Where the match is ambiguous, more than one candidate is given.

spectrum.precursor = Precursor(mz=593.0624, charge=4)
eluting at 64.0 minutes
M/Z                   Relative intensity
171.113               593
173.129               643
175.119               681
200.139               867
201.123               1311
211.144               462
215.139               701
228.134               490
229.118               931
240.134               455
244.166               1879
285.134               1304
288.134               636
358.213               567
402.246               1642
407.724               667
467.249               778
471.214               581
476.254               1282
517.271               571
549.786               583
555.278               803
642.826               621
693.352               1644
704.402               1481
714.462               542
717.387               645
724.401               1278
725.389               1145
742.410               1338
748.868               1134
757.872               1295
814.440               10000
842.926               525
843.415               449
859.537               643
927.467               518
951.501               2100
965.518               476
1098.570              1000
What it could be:
1. QKVTDLGLETWFHPTVDVQR	99%
Molecular formula: C107H165N29O32
Monoisotopic mass: 2368.2175 Da
Bond coverage: 12 of 19
Measured neutral mass: 2368.220 Da
Ion assignments:
175.119	y1
402.246	y3
517.271	y4
717.387	y6
814.440	y7
407.724	y7(2+)
951.501	y8
476.254	y8(2+)
1098.570	y9
549.786	y9(2+)
642.826	y10(2+)
693.352	y11(2+)
757.872	y12(2+)
842.926	y14(2+)
742.410	b7
467.249	y8-H2O(2+)
748.868	y12-H2O(2+)
240.134	b2-NH3
555.278	b5-NH3
724.401	b7-H2O
725.389	b7-NH3
171.113	int(LG)
173.129	int(VT-CO)
200.139	int(VQ-CO)
201.123	int(VT)
228.134	int(VQ)
229.118	int(DL)
285.134	int(FH)
288.134	int(TW)
471.214	int(WFH)

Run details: The sample analysed here came from Maribacter sp. MAR_2009_72. The sample: strain: MAR_2009_72 (DSM 29384); material: cells; medium: HaHa_100V with 0.3 g/L casamino acids; treatment: galactose; dose: 2 g/L; time: harvest at OD600 0.25. The proteins were cleaved with trypsin. These are HCD spectra acquired on Q Exactive HF.